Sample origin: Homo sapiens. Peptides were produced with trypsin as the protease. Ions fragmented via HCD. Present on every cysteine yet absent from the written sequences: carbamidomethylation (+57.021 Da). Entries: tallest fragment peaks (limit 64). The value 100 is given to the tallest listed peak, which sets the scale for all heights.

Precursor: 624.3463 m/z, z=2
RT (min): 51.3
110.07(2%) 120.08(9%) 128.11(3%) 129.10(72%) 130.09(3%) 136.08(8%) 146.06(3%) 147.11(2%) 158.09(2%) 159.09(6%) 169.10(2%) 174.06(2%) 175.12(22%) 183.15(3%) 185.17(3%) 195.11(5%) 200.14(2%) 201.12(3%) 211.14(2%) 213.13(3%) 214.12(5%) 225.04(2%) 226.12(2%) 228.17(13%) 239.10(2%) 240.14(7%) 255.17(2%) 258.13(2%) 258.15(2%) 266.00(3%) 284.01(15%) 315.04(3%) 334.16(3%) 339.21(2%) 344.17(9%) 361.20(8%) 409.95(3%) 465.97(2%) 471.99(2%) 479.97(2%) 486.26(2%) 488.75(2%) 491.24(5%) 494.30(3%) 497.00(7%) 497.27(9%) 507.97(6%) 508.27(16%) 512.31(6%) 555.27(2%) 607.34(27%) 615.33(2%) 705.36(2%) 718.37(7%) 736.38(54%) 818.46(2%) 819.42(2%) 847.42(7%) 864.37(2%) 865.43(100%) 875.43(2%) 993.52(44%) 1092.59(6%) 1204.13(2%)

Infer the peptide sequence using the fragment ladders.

Precursor: m/z 624.3463; charge: 2+; neutral mass: 1246.678 Da.

y ions in order from the C-terminus, measured from water plus a proton (19.018):
y1 175.12: +156.10 = R
y2 361.20: +186.08 = W
y3 508.27: +147.07 = F
y4 607.34: +99.07 = V
y5 736.38: +129.04 = E
y6 865.43: +129.05 = E
y7 993.52: +128.09 = K
y8 1092.59: +99.07 = V
From the last y ion to the intact peptide (MH+): 155.10 = L/I with the terminal +42.01

Beginning at a proton (1.007), read the b ions from the N-terminus:
b ion 255.17: +254.16 = an open gap
b ion 512.31: +257.14 = possibly E + K, or R + T (order not shown)

Assigned peptide [Acetyl]-LVKEEVFWR, theoretical mass 1246.671 Da. Note that the steps do not separate L from I.

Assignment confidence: confident
Annotated peaks: 120.08 [imm F], 128.11 [a1], 158.09 [y1-NH3], 159.09 [imm W], 175.12 [y1], 228.17 [internal VK], 240.14 [internal KE-H2O], 255.17 [b2], 258.15 [internal KE], 334.16 [internal FW], 344.17 [y2-NH3], 361.20 [y2], 486.26 [internal VKEE], 488.75 [y7-NH3^2], 491.24 [y3-NH3], 494.30 [b4-H2O], 497.27 [y7^2], 508.27 [y3], 512.31 [b4], 607.34 [y4], 718.37 [y5-H2O], 736.38 [y5], 847.42 [y6-H2O], 865.43 [y6], 993.52 [y7], 1092.59 [y8]